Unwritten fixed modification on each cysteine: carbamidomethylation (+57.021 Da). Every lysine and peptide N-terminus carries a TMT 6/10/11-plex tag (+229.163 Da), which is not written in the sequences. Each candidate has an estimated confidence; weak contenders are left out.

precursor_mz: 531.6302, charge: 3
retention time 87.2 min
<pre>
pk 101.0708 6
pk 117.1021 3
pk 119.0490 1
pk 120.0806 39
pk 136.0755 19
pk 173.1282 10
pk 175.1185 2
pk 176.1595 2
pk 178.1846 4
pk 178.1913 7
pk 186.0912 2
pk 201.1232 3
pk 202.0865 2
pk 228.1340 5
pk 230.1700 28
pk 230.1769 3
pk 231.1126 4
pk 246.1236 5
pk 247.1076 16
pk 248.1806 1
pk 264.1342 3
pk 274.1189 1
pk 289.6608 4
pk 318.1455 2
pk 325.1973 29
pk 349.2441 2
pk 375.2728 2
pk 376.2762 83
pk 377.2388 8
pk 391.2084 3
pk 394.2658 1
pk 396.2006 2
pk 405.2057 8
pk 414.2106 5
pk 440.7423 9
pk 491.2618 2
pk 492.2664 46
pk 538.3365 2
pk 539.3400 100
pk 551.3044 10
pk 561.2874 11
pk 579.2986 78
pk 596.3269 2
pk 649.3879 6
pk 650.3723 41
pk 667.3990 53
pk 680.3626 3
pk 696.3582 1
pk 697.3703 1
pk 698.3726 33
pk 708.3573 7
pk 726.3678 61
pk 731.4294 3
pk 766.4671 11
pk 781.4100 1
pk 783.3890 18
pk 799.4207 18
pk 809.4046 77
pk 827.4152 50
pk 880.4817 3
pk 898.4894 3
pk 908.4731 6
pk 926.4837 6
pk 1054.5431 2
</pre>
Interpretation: FDSFTVQYK
Match confidence: 99%
Elemental formula: C70[13C]8H115N13[15N]2O20
Calculated monoisotopic mass: 1591.8652 Da
Precursor error: +2.2 ppm
Bonds covered: 8 of 8
Species: Homo sapiens
Peak identities: y1 = 376.28, y2 = 539.34, y3 = 667.40, y4 = 766.47, b1 = 377.24, b2 = 492.27, b3 = 579.30, b4 = 726.37, b5 = 827.42, b6 = 926.48, b7 = 1054.54, y3-H2O = 649.39, y3-NH3 = 650.37, b3-H2O = 561.29, b4-H2O = 708.36, b5-H2O = 809.40, b6-H2O = 908.47, a1 = 349.24, a4 = 698.37, a5 = 799.42, a6 = 898.49, TV-CO internal = 173.13, TV internal = 201.12, VQ internal = 228.13, Q immonium = 101.07, F immonium = 120.08, Y immonium = 136.08, cleaved tag = 230.17

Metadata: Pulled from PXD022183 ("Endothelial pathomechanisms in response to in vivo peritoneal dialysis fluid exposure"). The biological material was derived from Homo sapiens. Proteolysis: trypsin. Setup: Q Exactive, HCD.